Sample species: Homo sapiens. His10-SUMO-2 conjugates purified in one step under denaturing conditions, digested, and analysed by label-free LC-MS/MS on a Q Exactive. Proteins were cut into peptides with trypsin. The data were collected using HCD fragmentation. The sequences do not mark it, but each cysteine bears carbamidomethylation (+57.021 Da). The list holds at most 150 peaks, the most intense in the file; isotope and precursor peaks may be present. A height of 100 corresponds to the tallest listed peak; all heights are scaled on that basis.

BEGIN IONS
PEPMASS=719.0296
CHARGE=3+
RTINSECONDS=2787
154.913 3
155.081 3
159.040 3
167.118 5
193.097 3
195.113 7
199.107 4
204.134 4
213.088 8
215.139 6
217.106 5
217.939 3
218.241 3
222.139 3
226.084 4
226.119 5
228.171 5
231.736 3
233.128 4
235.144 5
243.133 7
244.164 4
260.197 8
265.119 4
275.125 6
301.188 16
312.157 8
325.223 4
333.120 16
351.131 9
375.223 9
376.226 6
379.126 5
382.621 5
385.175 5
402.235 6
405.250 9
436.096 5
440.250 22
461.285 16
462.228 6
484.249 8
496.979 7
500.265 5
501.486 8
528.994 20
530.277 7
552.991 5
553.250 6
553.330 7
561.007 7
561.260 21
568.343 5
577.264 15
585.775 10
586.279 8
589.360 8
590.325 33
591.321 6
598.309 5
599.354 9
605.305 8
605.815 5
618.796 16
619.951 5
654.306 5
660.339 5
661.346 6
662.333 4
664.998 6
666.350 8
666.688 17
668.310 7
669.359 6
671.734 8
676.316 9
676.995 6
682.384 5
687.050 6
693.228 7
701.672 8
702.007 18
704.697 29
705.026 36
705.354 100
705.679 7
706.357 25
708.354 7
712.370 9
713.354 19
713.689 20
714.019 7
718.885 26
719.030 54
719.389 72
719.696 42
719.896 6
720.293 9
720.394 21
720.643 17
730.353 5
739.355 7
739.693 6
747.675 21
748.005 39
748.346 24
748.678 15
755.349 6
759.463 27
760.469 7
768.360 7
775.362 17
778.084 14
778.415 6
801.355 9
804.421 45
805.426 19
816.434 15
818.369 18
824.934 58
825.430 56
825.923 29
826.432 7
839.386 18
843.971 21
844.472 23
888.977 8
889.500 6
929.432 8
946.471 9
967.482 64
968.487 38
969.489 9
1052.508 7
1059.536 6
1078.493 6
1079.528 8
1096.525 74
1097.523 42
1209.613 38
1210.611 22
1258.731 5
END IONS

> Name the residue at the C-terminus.
Lysine (K)

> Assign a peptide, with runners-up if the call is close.
1. [Carbamyl]-DGYKPDVKIEYVDETGRK, very strong, 99%

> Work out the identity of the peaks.
y(4) 461.285
y(5) 590.325
y(6) 705.354
y(7) 804.421
y(8) 967.482
y(8)++ 484.249
y(9) 1096.525
y(10) 1209.613
y(10)++ 605.305
y(11)++ 669.359
y(14)++ 824.934
y(15)++ 888.977
y(17)+++ 666.350
b(1) 159.040
b(3) 379.126
b(7) 818.369
b(8) 946.471
b(9) 1059.536
b(9)++ 530.277
y(4)-H2O++ 222.139
b(7)-NH3 801.355
b(8)-NH3 929.432
b(14)-NH3++ 839.386
a(3) 351.131
precursor-NH3+++ 713.354
precursor+++ 719.030
internal PD 213.088
internal IE-CO 215.139
internal VK 228.171
internal IE 243.133
internal PDV 312.157
internal KPDV 440.250
y(17)+++ 13C 666.688
y(6) 13C 706.357
precursor-NH3+++ 13C 713.689
precursor-NH3+++ 13C2 714.019
y(7) 13C 805.426
y(14)++ 13C 825.430
y(8) 13C 968.487
y(8) 13C2 969.489
y(9) 13C 1097.523
y(10) 13C 1210.611